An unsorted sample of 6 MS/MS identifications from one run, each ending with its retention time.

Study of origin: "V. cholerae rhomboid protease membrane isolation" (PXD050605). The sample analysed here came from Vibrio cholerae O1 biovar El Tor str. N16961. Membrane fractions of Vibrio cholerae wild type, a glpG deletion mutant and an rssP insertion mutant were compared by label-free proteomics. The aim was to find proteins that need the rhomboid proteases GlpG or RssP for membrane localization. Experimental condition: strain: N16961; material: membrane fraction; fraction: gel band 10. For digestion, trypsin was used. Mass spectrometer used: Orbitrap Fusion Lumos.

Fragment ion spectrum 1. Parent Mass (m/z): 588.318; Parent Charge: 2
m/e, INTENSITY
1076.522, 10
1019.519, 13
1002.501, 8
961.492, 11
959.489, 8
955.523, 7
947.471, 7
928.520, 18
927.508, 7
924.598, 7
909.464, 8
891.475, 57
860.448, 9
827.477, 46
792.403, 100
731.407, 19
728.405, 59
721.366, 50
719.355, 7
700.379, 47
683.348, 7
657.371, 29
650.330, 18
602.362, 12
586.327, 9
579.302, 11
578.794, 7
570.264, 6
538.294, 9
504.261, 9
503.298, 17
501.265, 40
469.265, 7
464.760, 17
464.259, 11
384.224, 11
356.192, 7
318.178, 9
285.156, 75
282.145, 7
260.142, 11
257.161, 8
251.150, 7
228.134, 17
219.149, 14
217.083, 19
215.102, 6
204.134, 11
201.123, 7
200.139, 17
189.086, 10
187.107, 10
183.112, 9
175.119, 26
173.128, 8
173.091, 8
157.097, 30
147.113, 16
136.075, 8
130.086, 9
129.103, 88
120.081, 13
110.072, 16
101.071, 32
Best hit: GVQVAAM[Oxidation]TNLR
P(correct): 0.90
Peak assignments: immonium Q = 101.07, a2 = 129.10, b2 = 157.10, y1 = 175.12, internal-VQ-CO = 200.14, internal-VQ = 228.13, a3 = 257.16, b3 = 285.16, b4 = 384.22, y9-H2O²⁺ = 501.27, y4 = 503.30, y5-CH4SO = 586.33, y5 = 650.33, y6-CH4SO = 657.37, y6 = 721.37, y7-CH4SO = 728.41, y7 = 792.40, y8-CH4SO = 827.48, y8 = 891.48, y9-NH3 = 1002.50
RT (min): 14.9

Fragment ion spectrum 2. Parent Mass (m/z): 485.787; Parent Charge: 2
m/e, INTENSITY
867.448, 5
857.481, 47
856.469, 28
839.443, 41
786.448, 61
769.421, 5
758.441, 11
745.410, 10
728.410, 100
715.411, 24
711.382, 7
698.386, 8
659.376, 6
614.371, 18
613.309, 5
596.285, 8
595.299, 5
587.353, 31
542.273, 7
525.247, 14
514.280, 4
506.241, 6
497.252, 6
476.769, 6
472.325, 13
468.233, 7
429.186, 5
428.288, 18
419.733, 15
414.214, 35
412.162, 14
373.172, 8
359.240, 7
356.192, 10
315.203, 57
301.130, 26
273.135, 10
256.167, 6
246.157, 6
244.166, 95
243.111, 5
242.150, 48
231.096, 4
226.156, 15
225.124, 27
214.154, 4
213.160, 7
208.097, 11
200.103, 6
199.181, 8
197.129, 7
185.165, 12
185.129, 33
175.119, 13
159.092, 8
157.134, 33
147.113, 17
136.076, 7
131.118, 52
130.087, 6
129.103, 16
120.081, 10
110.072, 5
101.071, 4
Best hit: LAAQDLLAR
P(correct): 0.99
Peak assignments: immonium Q = 101.07, a2 = 157.13, y1 = 175.12, b2 = 185.13, y2 = 246.16, b3 = 256.17, y3 = 359.24, y4 = 472.33, y5 = 587.35, y6-NH3 = 698.39, y6 = 715.41, y7-NH3 = 769.42, y7 = 786.45, y8 = 857.48
RT (min): 19.3

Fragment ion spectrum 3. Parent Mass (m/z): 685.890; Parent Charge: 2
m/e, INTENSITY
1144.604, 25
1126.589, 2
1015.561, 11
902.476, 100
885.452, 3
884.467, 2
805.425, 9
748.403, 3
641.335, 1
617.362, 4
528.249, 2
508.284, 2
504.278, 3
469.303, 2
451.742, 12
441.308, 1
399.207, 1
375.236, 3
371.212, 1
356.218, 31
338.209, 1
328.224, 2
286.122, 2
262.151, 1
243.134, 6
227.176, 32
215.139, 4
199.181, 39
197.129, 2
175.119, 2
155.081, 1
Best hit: LIELPGMIELSR
P(correct): 0.99
Peak assignments: internal-PG = 155.08, y1 = 175.12, a2 = 199.18, internal-IE-CO = 215.14, b2 = 227.18, internal-IE = 243.13, y2 = 262.15, internal-PGM = 286.12, a3 = 328.22, b3-H2O = 338.21, b3 = 356.22, y3 = 375.24, internal-LPGM = 399.21, a4 = 441.31, y8²⁺ = 451.74, b4 = 469.30, y4 = 504.28, y9²⁺ = 508.28, internal-PGMIE = 528.25, y5 = 617.36, internal-PGMIEL = 641.34, y6 = 748.40, y7 = 805.43, y8-H2O = 884.47, y8-NH3 = 885.45, y8 = 902.48, y9 = 1015.56, y10-H2O = 1126.59, y10 = 1144.60
RT (min): 23.3

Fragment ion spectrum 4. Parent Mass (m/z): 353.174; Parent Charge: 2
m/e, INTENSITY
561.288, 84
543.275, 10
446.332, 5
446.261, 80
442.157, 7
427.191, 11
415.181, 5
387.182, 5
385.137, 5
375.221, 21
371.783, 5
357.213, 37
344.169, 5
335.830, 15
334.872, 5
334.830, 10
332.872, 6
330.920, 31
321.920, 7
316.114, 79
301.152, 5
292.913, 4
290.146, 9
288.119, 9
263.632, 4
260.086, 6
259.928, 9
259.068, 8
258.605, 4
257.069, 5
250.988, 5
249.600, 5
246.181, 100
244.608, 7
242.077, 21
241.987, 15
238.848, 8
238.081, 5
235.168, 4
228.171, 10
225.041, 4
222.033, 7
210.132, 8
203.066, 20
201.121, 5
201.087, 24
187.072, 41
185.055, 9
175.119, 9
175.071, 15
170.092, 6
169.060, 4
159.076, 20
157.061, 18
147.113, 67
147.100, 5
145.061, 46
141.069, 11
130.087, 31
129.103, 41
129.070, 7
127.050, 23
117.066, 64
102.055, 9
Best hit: GSDAEVK
P(correct): 0.99
Peak assignments: immonium E = 102.06, a2 = 117.07, b2-H2O = 127.05, y1-H2O = 129.10, y1-NH3 = 130.09, b2 = 145.06, y1 = 147.11, internal-DA-CO = 159.08, internal-SD-CO = 175.07, internal-SD-H2O = 185.06, internal-DA = 187.07, internal-AE = 201.09, internal-SD = 203.07, y2-H2O = 228.17, b3-H2O = 242.08, y2 = 246.18, b3 = 260.09, internal-DAE = 316.11, prec-H2O²⁺ = 344.17, y3-H2O = 357.21, y3 = 375.22, internal-DAEV = 415.18, b5-H2O = 442.16, y4 = 446.26, y5-H2O = 543.28, y5 = 561.29
RT (min): 9.5

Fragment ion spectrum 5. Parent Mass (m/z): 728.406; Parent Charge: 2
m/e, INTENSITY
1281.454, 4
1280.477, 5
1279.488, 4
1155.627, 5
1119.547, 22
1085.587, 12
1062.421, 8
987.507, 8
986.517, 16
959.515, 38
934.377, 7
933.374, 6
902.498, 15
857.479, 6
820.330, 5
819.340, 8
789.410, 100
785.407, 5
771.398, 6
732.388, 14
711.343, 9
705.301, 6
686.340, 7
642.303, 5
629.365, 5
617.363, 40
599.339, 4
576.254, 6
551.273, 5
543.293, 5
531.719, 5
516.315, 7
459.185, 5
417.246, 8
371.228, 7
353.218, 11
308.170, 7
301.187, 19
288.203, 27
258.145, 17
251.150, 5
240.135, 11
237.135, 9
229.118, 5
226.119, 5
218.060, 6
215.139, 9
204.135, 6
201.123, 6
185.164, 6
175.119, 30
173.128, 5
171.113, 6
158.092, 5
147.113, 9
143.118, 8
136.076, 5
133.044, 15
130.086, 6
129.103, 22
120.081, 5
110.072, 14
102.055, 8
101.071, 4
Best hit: GVTLVEEVKAEPGK
P(correct): 0.99
Peak assignments: immonium E = 102.06, a2 = 129.10, y1-NH3 = 130.09, y1 = 147.11, y2 = 204.14, b3-H2O = 240.14, b3 = 258.15, y3 = 301.19, b4-H2O = 353.22, b4 = 371.23, y10²⁺ = 543.29, b6 = 599.34, y6 = 629.37, y8 = 857.48, y9 = 986.52, y10 = 1085.59, b11 = 1155.63
RT (min): 17.1

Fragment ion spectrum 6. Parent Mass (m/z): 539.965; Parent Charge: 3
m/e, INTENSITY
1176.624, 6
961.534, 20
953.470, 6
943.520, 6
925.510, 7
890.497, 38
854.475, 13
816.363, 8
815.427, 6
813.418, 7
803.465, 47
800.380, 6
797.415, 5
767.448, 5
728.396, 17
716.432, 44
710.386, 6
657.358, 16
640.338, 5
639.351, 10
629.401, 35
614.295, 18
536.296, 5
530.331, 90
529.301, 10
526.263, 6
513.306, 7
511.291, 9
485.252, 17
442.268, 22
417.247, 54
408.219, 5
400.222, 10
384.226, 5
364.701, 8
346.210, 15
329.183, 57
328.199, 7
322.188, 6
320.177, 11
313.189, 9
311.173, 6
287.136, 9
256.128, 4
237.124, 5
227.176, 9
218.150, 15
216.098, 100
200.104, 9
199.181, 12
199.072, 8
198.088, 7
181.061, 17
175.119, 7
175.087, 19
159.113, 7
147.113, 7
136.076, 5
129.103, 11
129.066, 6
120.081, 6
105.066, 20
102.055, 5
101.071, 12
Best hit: SQILSQASSSVLAQAK
P(correct): 0.99
Peak assignments: immonium Q = 101.07, y1-H2O = 129.10, y1 = 147.11, b2-H2O = 198.09, b2-NH3 = 199.07, internal-IL-CO = 199.18, internal-QA = 200.10, b2 = 216.10, y2 = 218.15, internal-IL = 227.18, internal-SQA = 287.14, b3-H2O = 311.17, internal-LAQ = 313.19, y3-H2O = 328.20, b3 = 329.18, y3 = 346.21, internal-LAQA = 384.23, y4-NH3 = 400.22, y4 = 417.25, b4 = 442.27, b5-H2O = 511.29, y5-NH3 = 513.31, b5 = 529.30, y5 = 530.33, y11-H2O²⁺ = 536.30, y6 = 629.40, b6-H2O = 639.35, b6-NH3 = 640.34, b6 = 657.36, b7-H2O = 710.39, y7 = 716.43, b7 = 728.40, b8-H2O = 797.42, y8 = 803.47, b8 = 815.43, y9 = 890.50, y10-H2O = 943.52, y10 = 961.53, y12 = 1176.62
RT (min): 20.6